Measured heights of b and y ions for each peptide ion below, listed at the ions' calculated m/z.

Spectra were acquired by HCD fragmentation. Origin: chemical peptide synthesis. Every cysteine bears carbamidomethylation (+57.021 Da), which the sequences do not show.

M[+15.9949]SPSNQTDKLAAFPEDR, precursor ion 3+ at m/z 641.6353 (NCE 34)
175.119	410	y1+
235.075	380	b2+
258.624	110	y4++
290.146	270	y2+
332.158	40	y5++
419.188	50	y3+
516.241	999	y4+
523.785	40	y9++
631.822	40	y11++
661.261	20	b6+
663.310	509	y5+
695.852	30	y12++
734.347	729	y6+
752.873	130	y13++
796.389	200	y14++
805.384	909	y7+
844.916	639	y15++
877.336	20	b8+
888.432	80	y16++
918.468	430	y8+
1005.431	30	b9+
1046.563	160	y9+
1161.590	150	y10+
1262.638	150	y11+
1591.771	20	y14+

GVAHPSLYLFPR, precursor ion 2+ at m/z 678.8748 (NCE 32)
157.097	50	b2+
175.119	30	y1+
228.134	20	b3+
272.172	40	y2+
365.193	290	b4+
419.240	30	y3+
462.246	20	b5+
496.782	40	y8++
532.324	30	y4+
565.311	90	y9++
600.830	20	y10++
695.388	40	y5+
808.472	30	y6+
895.504	80	y7+
938.509	10	b9+
992.556	999	y8+
1129.615	30	y9+
1200.652	20	y10+

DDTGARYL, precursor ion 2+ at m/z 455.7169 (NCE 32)
132.102	60	y1+
231.061	300	b2+
290.166	10	y5++
295.165	50	y2+
332.109	20	b3+
340.690	20	y6++
451.266	110	y3+
522.303	270	y4+
579.325	999	y5+
616.269	40	b6+
680.373	569	y6+
795.400	20	y7+

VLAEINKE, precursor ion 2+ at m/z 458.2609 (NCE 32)
148.060	40	y1+
213.160	599	b2+
276.155	380	y2+
284.197	70	b3+
390.198	470	y3+
413.239	30	b4+
503.282	300	y4+
632.325	240	y5+
703.362	999	y6+
816.446	250	y7+

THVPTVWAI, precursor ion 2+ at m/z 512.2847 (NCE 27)
132.102	569	y1+
203.139	709	y2+
239.114	180	b2+
338.182	549	b3+
389.218	100	y3+
411.219	290	b7++
446.737	140	b8++
536.283	150	b5+
635.351	999	b6+
821.430	719	b7+
892.468	500	b8+

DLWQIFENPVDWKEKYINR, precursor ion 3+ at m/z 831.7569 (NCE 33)
175.119	70	y1+
229.118	100	b2+
289.162	60	y2+
402.246	70	y3+
415.198	240	b3+
475.775	30	y7++
543.256	170	b4+
565.309	140	y4+
568.814	150	y8++
626.328	100	y9++
656.340	60	b5+
675.862	30	y10++
693.404	160	y5+
724.388	679	y11++
781.410	410	y12++
822.447	220	y6+
845.931	270	y13++
919.465	999	y14++
950.542	170	y7+
976.007	679	y15++
1040.036	240	y16++
1133.076	80	y17++
1136.621	260	y8+
1251.648	130	y9+
1350.716	40	y10+
1447.769	110	y11+
1561.812	10	y12+

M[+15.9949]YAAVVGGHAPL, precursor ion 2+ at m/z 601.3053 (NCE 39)
132.102	20	y1+
229.155	999	y2+
300.192	100	y3+
311.106	829	b2+
382.143	989	b3+
437.251	50	y4+
453.180	200	b4+
551.294	50	y6+
552.249	40	b5+
650.362	60	y7+
749.430	20	y8+
765.360	30	b8+
820.468	30	y9+
891.505	20	y10+